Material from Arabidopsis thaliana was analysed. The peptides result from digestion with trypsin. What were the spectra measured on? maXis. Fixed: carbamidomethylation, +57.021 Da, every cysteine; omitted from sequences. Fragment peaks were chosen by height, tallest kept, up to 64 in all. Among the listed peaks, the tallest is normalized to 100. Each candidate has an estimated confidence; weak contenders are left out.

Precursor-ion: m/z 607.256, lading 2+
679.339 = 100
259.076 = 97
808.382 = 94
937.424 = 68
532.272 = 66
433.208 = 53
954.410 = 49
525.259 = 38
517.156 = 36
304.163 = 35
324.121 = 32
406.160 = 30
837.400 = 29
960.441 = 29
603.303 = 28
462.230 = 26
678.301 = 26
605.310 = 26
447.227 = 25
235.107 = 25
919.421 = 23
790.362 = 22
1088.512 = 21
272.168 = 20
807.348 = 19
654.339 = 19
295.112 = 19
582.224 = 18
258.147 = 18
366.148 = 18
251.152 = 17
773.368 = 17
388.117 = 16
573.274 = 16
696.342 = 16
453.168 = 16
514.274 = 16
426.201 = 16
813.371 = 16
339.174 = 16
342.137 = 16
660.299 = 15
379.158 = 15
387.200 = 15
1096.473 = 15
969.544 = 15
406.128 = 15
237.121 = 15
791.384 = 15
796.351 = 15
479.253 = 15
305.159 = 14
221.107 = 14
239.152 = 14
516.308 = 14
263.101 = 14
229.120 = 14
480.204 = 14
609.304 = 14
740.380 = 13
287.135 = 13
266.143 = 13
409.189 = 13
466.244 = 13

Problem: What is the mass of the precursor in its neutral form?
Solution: 1212.497 Da, found by subtracting 1.00728 from the m/z and multiplying the difference by 2.

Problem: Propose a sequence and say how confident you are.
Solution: EM[Oxidation]EEFVEER (prob. 99%)

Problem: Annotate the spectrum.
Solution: 259.076 -> b2-H2O+, 287.135 -> y2-NH3+, 304.163 -> y2+, 388.117 -> b3-H2O+, 406.128 -> b3+, 406.160 -> internal-EEF, 433.208 -> y3+, 517.156 -> b4-H2O+, 532.272 -> y4+, 679.339 -> y5+, 808.382 -> y6+, 919.421 -> y7-H2O+, 937.424 -> y7+